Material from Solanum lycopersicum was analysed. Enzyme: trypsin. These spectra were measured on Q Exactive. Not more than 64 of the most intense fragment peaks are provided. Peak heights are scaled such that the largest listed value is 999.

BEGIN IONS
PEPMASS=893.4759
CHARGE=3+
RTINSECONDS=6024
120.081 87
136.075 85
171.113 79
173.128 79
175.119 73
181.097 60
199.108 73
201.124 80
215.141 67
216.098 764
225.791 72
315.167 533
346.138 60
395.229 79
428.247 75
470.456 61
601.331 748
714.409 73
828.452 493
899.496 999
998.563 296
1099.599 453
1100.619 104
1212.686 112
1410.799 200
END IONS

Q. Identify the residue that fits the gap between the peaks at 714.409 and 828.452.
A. Subtraction gives 114.043, which matches the residue mass of asparagine (N) (114.043).

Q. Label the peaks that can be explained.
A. y8 899.496 | b2 216.098 | y5 601.331 | b3 315.167 | y7 828.452 | y10 1099.599 | y9 998.563 | y13 1410.799 | y11 1212.686 | immonium F 120.081 | immonium Y 136.075 | internal SI 201.124 | internal SI-CO 173.128 | internal VA 171.113 | b4 428.247 | internal PT 199.108 | y6 714.409 | y1 175.119 | internal TL 215.141 | internal PT-H2O 181.097

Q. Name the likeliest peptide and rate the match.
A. TNVLYFESISNPTLTVANIPELSR
Assignment confidence: secure

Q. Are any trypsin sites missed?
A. Zero missed sites.

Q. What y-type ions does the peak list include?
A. y1, y5, y6, y7, y8, y9, y10, y11 and y13.

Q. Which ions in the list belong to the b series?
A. b2, b3 and b4.